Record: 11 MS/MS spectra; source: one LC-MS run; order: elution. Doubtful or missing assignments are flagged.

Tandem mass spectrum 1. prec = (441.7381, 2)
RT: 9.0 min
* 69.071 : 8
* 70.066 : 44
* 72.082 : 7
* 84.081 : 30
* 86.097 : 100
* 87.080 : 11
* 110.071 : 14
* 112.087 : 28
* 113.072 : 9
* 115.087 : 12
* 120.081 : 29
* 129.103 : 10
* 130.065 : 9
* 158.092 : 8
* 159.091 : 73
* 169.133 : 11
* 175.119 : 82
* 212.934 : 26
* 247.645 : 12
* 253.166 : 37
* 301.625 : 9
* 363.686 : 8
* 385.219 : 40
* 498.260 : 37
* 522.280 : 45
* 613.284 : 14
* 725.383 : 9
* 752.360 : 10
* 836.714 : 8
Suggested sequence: none found
Precursor neutral mass: 881.462 Da

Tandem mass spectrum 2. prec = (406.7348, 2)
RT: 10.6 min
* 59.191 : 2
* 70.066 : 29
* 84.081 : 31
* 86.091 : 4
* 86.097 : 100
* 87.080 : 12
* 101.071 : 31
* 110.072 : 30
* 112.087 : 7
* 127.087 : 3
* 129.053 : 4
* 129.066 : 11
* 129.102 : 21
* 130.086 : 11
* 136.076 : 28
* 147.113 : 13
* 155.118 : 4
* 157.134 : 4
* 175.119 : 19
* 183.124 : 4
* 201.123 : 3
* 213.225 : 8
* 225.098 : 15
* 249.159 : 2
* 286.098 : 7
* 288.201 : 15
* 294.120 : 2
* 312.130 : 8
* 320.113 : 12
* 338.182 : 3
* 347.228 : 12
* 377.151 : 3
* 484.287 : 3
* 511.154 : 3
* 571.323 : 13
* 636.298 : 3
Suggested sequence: GALSHSLK
Estimated probability: 90%
Formula: C35H61N11O11
Share of listed intensity explained: 64%
Precursor neutral mass: 811.455 Da
Order not fixed by the main ion series: G1-A2, S6-L7
Fragment matches:
* 59.191 : 2 [none]
* 70.066 : 29 [none]
* 84.081 : 31 [K-NH3 immonium]
* 86.091 : 4 [none]
* 86.097 : 100 [L/I immonium]
* 87.080 : 12 [none]
* 101.071 : 31 [a2]
* 110.072 : 30 [H immonium]
* 112.087 : 7 [none]
* 127.087 : 3 [none]
* 129.053 : 4 [none]
* 129.066 : 11 [b2]
* 129.102 : 21 [y1-H2O]
* 130.086 : 11 [y1-NH3]
* 136.076 : 28 [none]
* 147.113 : 13 [y1]
* 155.118 : 4 [none]
* 157.134 : 4 [none]
* 175.119 : 19 [none]
* 183.124 : 4 [none]
* 201.123 : 3 [internal LS]
* 213.225 : 8 [none]
* 225.098 : 15 [internal SH]
* 249.159 : 2 [none]
* 286.098 : 7 [none]
* 288.201 : 15 [none]
* 294.120 : 2 [internal SHS-H2O]
* 312.130 : 8 [internal SHS]
* 320.113 : 12 [none]
* 338.182 : 3 [internal LSH]
* 347.228 : 12 [y3]
* 377.151 : 3 [none]
* 484.287 : 3 [y4]
* 511.154 : 3 [none]
* 571.323 : 13 [y5]
* 636.298 : 3 [none]

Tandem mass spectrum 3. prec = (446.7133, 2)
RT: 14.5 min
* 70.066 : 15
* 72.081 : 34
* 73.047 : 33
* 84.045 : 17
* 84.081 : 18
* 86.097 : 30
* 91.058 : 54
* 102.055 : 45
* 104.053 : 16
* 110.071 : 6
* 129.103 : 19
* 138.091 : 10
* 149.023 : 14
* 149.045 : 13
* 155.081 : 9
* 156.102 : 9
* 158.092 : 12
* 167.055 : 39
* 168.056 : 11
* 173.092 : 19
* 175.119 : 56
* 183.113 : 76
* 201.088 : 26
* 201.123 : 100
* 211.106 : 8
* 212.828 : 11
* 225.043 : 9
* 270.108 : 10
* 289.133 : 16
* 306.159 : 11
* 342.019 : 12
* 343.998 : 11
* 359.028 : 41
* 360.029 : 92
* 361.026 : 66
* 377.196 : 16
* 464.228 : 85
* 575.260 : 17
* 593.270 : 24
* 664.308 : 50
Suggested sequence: EVAESAMR
Estimated probability: 98%
Formula: C35H61N11O14S
Share of listed intensity explained: 48%
Precursor neutral mass: 891.412 Da
Order not fixed by the main ion series: E1-V2
Fragment matches:
* 70.066 : 15 [none]
* 72.081 : 34 [V immonium]
* 73.047 : 33 [none]
* 84.045 : 17 [E-H2O immonium]
* 84.081 : 18 [none]
* 86.097 : 30 [none]
* 91.058 : 54 [none]
* 102.055 : 45 [a1]
* 104.053 : 16 [M immonium]
* 110.071 : 6 [none]
* 129.103 : 19 [none]
* 138.091 : 10 [none]
* 149.023 : 14 [none]
* 149.045 : 13 [none]
* 155.081 : 9 [none]
* 156.102 : 9 [none]
* 158.092 : 12 [y1-NH3]
* 167.055 : 39 [none]
* 168.056 : 11 [none]
* 173.092 : 19 [internal AE-CO]
* 175.119 : 56 [y1]
* 183.113 : 76 [none]
* 201.088 : 26 [internal AE]
* 201.123 : 100 [a2]
* 211.106 : 8 [b2-H2O]
* 212.828 : 11 [none]
* 225.043 : 9 [none]
* 270.108 : 10 [none]
* 289.133 : 16 [y2-NH3]
* 306.159 : 11 [y2]
* 342.019 : 12 [none]
* 343.998 : 11 [none]
* 359.028 : 41 [none]
* 360.029 : 92 [none]
* 361.026 : 66 [none]
* 377.196 : 16 [y3]
* 464.228 : 85 [y4]
* 575.260 : 17 [y5-H2O]
* 593.270 : 24 [y5]
* 664.308 : 50 [y6]

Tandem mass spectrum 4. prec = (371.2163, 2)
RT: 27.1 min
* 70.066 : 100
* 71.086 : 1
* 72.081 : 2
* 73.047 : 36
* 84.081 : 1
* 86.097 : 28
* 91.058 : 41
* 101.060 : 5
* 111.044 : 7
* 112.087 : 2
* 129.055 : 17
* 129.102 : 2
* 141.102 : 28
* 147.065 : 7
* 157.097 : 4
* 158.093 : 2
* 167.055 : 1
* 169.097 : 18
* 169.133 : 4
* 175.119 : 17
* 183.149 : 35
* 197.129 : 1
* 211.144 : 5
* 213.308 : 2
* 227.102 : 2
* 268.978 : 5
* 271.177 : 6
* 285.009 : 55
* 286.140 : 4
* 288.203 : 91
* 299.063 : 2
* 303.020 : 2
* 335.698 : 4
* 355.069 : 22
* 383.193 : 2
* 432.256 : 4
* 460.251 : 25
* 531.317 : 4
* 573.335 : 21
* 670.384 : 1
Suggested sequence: APIGDLR
Estimated probability: 85%
Formula: C32H56N10O10
Share of listed intensity explained: 63%
Precursor neutral mass: 740.418 Da
Order not fixed by the main ion series: G4-D5
Fragment matches:
* 70.066 : 100 [P immonium]
* 71.086 : 1 [none]
* 72.081 : 2 [none]
* 73.047 : 36 [none]
* 84.081 : 1 [none]
* 86.097 : 28 [L/I immonium]
* 91.058 : 41 [none]
* 101.060 : 5 [none]
* 111.044 : 7 [none]
* 112.087 : 2 [R-NH3 immonium]
* 129.055 : 17 [none]
* 129.102 : 2 [none]
* 141.102 : 28 [a2]
* 147.065 : 7 [none]
* 157.097 : 4 [none]
* 158.093 : 2 [y1-NH3]
* 167.055 : 1 [none]
* 169.097 : 18 [b2]
* 169.133 : 4 [none]
* 175.119 : 17 [y1]
* 183.149 : 35 [internal PI-CO]
* 197.129 : 1 [none]
* 211.144 : 5 [internal PI]
* 213.308 : 2 [none]
* 227.102 : 2 [none]
* 268.978 : 5 [none]
* 271.177 : 6 [y2-NH3]
* 285.009 : 55 [none]
* 286.140 : 4 [internal IGD]
* 288.203 : 91 [y2]
* 299.063 : 2 [none]
* 303.020 : 2 [none]
* 335.698 : 4 [y6 2+]
* 355.069 : 22 [none]
* 383.193 : 2 [internal PIGD]
* 432.256 : 4 [none]
* 460.251 : 25 [y4]
* 531.317 : 4 [none]
* 573.335 : 21 [y5]
* 670.384 : 1 [y6]

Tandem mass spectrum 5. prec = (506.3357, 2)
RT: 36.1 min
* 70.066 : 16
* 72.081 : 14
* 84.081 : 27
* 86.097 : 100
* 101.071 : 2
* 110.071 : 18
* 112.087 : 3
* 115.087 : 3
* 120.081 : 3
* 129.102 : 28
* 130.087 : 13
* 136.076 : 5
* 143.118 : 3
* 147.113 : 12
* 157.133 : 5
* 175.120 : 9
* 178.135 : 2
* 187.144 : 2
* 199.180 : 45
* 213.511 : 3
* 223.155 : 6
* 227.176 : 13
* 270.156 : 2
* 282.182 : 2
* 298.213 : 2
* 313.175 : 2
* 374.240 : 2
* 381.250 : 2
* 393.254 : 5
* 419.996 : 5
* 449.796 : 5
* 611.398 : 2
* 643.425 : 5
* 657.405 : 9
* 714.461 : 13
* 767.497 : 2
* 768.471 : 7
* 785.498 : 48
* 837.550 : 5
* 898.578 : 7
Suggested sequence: LLAALRGGIK
Estimated probability: 85%
Formula: C46H86N14O11
Share of listed intensity explained: 74%
Precursor neutral mass: 1010.657 Da
Order not fixed by the main ion series: L5-R6, G7-I9
Fragment matches:
* 70.066 : 16 [none]
* 72.081 : 14 [none]
* 84.081 : 27 [K-NH3 immonium]
* 86.097 : 100 [L/I immonium]
* 101.071 : 2 [none]
* 110.071 : 18 [none]
* 112.087 : 3 [R-NH3 immonium]
* 115.087 : 3 [none]
* 120.081 : 3 [none]
* 129.102 : 28 [y1-H2O]
* 130.087 : 13 [y1-NH3]
* 136.076 : 5 [none]
* 143.118 : 3 [none]
* 147.113 : 12 [y1]
* 157.133 : 5 [none]
* 175.120 : 9 [none]
* 178.135 : 2 [none]
* 187.144 : 2 [none]
* 199.180 : 45 [a2]
* 213.511 : 3 [none]
* 223.155 : 6 [none]
* 227.176 : 13 [b2]
* 270.156 : 2 [none]
* 282.182 : 2 [none]
* 298.213 : 2 [b3]
* 313.175 : 2 [none]
* 374.240 : 2 [y4]
* 381.250 : 2 [none]
* 393.254 : 5 [y8 2+]
* 419.996 : 5 [none]
* 449.796 : 5 [y9 2+]
* 611.398 : 2 [none]
* 643.425 : 5 [y6]
* 657.405 : 9 [none]
* 714.461 : 13 [y7]
* 767.497 : 2 [none]
* 768.471 : 7 [y8-NH3]
* 785.498 : 48 [y8]
* 837.550 : 5 [none]
* 898.578 : 7 [y9]

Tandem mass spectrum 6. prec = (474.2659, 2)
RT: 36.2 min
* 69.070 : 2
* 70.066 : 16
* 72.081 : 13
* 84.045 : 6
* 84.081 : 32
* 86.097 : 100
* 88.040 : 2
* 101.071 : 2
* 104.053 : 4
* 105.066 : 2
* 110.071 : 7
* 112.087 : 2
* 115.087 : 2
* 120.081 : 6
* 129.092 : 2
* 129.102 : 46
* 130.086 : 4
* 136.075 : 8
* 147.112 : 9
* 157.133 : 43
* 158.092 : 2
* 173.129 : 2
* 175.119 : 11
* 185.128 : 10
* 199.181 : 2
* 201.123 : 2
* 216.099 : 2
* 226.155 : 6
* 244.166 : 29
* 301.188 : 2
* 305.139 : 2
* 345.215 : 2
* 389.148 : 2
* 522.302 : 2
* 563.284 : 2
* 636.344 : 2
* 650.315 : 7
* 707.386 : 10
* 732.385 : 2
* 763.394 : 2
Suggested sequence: AIISSMTPK
Estimated probability: 90%
Formula: C41H74N10O13S
Share of listed intensity explained: 78%
Precursor neutral mass: 946.517 Da
Order not fixed by the main ion series: A1-I2, S5-M6
Fragment matches:
* 69.070 : 2 [none]
* 70.066 : 16 [P immonium]
* 72.081 : 13 [none]
* 84.045 : 6 [none]
* 84.081 : 32 [K-NH3 immonium]
* 86.097 : 100 [L/I immonium]
* 88.040 : 2 [none]
* 101.071 : 2 [none]
* 104.053 : 4 [M immonium]
* 105.066 : 2 [none]
* 110.071 : 7 [none]
* 112.087 : 2 [none]
* 115.087 : 2 [none]
* 120.081 : 6 [none]
* 129.092 : 2 [none]
* 129.102 : 46 [y1-H2O]
* 130.086 : 4 [y1-NH3]
* 136.075 : 8 [none]
* 147.112 : 9 [y1]
* 157.133 : 43 [a2]
* 158.092 : 2 [none]
* 173.129 : 2 [internal IS-CO]
* 175.119 : 11 [none]
* 185.128 : 10 [b2]
* 199.181 : 2 [none]
* 201.123 : 2 [internal IS]
* 216.099 : 2 [none]
* 226.155 : 6 [y2-H2O]
* 244.166 : 29 [y2]
* 301.188 : 2 [none]
* 305.139 : 2 [none]
* 345.215 : 2 [y3]
* 389.148 : 2 [none]
* 522.302 : 2 [none]
* 563.284 : 2 [y5]
* 636.344 : 2 [none]
* 650.315 : 7 [y6]
* 707.386 : 10 [none]
* 732.385 : 2 [none]
* 763.394 : 2 [y7]

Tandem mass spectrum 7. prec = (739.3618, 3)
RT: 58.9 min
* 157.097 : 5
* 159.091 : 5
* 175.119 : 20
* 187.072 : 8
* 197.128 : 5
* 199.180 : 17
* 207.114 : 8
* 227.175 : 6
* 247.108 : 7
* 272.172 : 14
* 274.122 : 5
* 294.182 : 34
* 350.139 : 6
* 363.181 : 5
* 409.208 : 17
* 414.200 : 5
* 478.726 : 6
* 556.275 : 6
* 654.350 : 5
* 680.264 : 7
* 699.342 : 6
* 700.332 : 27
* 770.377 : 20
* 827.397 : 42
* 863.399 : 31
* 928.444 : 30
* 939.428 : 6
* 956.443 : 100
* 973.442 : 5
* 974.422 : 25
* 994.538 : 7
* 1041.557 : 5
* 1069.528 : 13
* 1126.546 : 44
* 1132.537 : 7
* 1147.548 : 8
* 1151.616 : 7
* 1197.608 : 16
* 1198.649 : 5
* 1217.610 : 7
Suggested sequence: no peptide assigned
Precursor neutral mass: 2215.064 Da

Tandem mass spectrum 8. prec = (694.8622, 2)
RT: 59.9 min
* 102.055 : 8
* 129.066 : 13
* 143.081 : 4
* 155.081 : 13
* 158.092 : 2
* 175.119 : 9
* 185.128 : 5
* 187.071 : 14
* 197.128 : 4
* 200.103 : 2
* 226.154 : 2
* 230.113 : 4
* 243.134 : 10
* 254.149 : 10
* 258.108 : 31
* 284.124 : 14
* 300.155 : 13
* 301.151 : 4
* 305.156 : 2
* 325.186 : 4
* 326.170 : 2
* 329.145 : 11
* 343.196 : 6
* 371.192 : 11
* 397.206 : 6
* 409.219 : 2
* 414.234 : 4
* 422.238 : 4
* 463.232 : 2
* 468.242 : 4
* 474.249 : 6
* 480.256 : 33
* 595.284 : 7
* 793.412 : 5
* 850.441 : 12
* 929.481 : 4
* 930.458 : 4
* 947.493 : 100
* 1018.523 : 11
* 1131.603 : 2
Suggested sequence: EQIAESARIESR
Estimated probability: 55%
Precursor neutral mass: 1387.710 Da
Fragment matches:
* 102.055 : 8 [a1]
* 129.066 : 13 [none]
* 143.081 : 4 [none]
* 155.081 : 13 [none]
* 158.092 : 2 [y1-NH3]
* 175.119 : 9 [y1]
* 185.128 : 5 [internal IA]
* 187.071 : 14 [none]
* 197.128 : 4 [none]
* 200.103 : 2 [none]
* 226.154 : 2 [none]
* 230.113 : 4 [a2]
* 243.134 : 10 [internal IE]
* 254.149 : 10 [none]
* 258.108 : 31 [b2]
* 284.124 : 14 [none]
* 300.155 : 13 [none]
* 301.151 : 4 [none]
* 305.156 : 2 [none]
* 325.186 : 4 [none]
* 326.170 : 2 [none]
* 329.145 : 11 [none]
* 343.196 : 6 [a3]
* 371.192 : 11 [b3]
* 397.206 : 6 [none]
* 409.219 : 2 [none]
* 414.234 : 4 [none]
* 422.238 : 4 [none]
* 463.232 : 2 [none]
* 468.242 : 4 [none]
* 474.249 : 6 [y8 2+]
* 480.256 : 33 [none]
* 595.284 : 7 [none]
* 793.412 : 5 [none]
* 850.441 : 12 [none]
* 929.481 : 4 [y8-H2O]
* 930.458 : 4 [y8-NH3]
* 947.493 : 100 [y8]
* 1018.523 : 11 [y9]
* 1131.603 : 2 [y10]

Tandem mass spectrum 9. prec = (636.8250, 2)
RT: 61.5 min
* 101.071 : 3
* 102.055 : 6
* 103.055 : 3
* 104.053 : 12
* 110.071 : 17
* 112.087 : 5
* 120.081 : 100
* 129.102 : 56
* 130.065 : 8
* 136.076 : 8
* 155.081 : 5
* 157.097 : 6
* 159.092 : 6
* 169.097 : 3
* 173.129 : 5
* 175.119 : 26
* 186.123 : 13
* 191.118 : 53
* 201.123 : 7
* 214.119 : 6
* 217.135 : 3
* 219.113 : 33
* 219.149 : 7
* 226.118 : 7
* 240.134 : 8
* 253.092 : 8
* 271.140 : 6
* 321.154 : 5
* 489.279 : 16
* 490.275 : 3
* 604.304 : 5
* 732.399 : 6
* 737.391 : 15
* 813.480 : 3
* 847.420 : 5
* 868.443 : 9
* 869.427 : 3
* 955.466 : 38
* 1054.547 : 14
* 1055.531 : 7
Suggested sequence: AFVAM[+15.9949]TNALYR
Estimated probability: 55%
Precursor neutral mass: 1271.635 Da
Fragment matches:
* 101.071 : 3 [none]
* 102.055 : 6 [none]
* 103.055 : 3 [none]
* 104.053 : 12 [M immonium]
* 110.071 : 17 [none]
* 112.087 : 5 [R-NH3 immonium]
* 120.081 : 100 [F immonium]
* 129.102 : 56 [none]
* 130.065 : 8 [none]
* 136.076 : 8 [Y immonium]
* 155.081 : 5 [none]
* 157.097 : 6 [none]
* 159.092 : 6 [none]
* 169.097 : 3 [none]
* 173.129 : 5 [none]
* 175.119 : 26 [y1]
* 186.123 : 13 [none]
* 191.118 : 53 [a2]
* 201.123 : 7 [none]
* 214.119 : 6 [none]
* 217.135 : 3 [none]
* 219.113 : 33 [b2]
* 219.149 : 7 [none]
* 226.118 : 7 [none]
* 240.134 : 8 [none]
* 253.092 : 8 [none]
* 271.140 : 6 [none]
* 321.154 : 5 [y2-NH3]
* 489.279 : 16 [none]
* 490.275 : 3 [none]
* 604.304 : 5 [none]
* 732.399 : 6 [none]
* 737.391 : 15 [y6]
* 813.480 : 3 [none]
* 847.420 : 5 [none]
* 868.443 : 9 [none]
* 869.427 : 3 [none]
* 955.466 : 38 [y8]
* 1054.547 : 14 [none]
* 1055.531 : 7 [none]

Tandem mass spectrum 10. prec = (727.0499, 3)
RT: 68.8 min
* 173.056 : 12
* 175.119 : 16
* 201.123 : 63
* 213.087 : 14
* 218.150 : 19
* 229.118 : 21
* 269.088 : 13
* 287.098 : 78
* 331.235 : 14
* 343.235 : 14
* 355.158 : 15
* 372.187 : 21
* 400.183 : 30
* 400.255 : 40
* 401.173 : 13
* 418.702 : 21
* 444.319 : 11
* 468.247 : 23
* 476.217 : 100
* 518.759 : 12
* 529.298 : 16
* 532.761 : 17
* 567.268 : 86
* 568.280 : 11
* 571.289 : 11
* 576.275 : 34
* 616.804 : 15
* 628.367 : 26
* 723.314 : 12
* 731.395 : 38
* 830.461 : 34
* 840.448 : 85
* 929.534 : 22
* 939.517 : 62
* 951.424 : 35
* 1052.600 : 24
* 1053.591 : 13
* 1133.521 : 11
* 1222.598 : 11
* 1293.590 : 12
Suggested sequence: none found
Precursor neutral mass: 2178.128 Da
A peptide near this m/z would explain some peaks: DGNLIVPDVEGPVK/2 at m/z 726.39, with 173.056 b2, 287.098 b3, 343.235 y3, 400.183 b4, 400.255 y4, 529.298 y5, 628.367 y6, 840.448 y8, 939.517 y9, 1052.600 y10

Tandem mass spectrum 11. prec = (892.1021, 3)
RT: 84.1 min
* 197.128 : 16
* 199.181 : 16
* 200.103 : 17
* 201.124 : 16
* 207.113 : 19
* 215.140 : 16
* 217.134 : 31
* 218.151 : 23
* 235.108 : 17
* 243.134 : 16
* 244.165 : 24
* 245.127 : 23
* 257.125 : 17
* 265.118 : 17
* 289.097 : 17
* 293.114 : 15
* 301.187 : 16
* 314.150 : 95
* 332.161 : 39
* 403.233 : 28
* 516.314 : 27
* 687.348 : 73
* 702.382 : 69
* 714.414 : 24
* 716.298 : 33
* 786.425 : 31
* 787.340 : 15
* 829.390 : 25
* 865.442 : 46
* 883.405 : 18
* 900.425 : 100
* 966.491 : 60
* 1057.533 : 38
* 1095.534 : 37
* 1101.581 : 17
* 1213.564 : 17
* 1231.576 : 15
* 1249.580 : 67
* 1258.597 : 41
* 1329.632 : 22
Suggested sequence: none found
Precursor neutral mass: 2673.284 Da

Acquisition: The origin of the sample is Hyphomicrobium sp. MC8b. Cell pellets lysed in LDS buffer with bead beating; short SDS-PAGE, single gel band in-gel trypsin digestion; nanoLC C18 90-min gradient on Q Exactive HF, Top20 data-dependent HCD, label-free quantification. Recorded for this sample: strain: MC8b; material: cells; medium: mineral minimal medium; time: exponential phase; genome: PRJEB40967. The digest was prepared with trypsin. Measurements were performed with Q Exactive HF as the instrument.